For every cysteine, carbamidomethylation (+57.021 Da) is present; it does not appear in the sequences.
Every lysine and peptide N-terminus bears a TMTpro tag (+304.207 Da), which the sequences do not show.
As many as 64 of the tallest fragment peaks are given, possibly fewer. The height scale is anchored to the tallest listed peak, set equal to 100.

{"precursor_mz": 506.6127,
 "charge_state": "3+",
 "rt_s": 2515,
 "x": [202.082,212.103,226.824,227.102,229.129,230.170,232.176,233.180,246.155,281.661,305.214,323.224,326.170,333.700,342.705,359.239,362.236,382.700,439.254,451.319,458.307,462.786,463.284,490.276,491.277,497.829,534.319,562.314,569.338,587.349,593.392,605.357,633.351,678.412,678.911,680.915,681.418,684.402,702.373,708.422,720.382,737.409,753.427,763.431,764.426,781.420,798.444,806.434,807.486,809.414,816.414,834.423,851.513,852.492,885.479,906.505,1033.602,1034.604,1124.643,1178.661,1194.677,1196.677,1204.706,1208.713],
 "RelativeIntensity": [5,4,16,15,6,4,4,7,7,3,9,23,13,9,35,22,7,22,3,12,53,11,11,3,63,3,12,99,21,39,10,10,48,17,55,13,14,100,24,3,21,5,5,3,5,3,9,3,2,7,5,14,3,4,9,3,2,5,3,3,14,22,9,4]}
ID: GEAASNPEVIAR
Assignment confidence: 99%
Competing matches: none in contention
Mods: only the fixed ones; Calculated monoisotopic mass: 1516.8170 Da; Precursor mass error: -0.5 ppm; Share of listed intensity explained: 68%; Bond coverage: 10 of 11; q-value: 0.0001; Observed mass: 1516.816 Da; Order not fixed by the main ion series: A11-R12
Fragment annotation: [(684.402, "y6"), (562.314, "b3"), (491.277, "b2"), (458.307, "y4"), (633.351, "b4"), (587.349, "y5"), (342.705, "y6²⁺"), (702.373, "b5-H2O"), (359.239, "y3"), (720.382, "b5"), (569.338, "y5-H2O"), (227.102, "int(PE)"), (834.423, "b6"), (326.170, "int(PEV)"), (534.319, "a3"), (463.284, "a2"), (605.357, "a4"), (333.700, "y6-H2O²⁺"), (798.444, "y7"), (305.214, "whole tag"), (885.479, "y8"), (246.155, "y2"), (362.236, "b1"), (229.129, "y2-NH3"), (202.082, "int(SN)"), (816.414, "b6-H2O"), (212.103, "int(NP)"), (806.434, "a6"), (781.420, "y7-NH3"), (439.254, "int(PEVI)")]

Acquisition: Digested with trypsin. Instrument used: Orbitrap Fusion Lumos.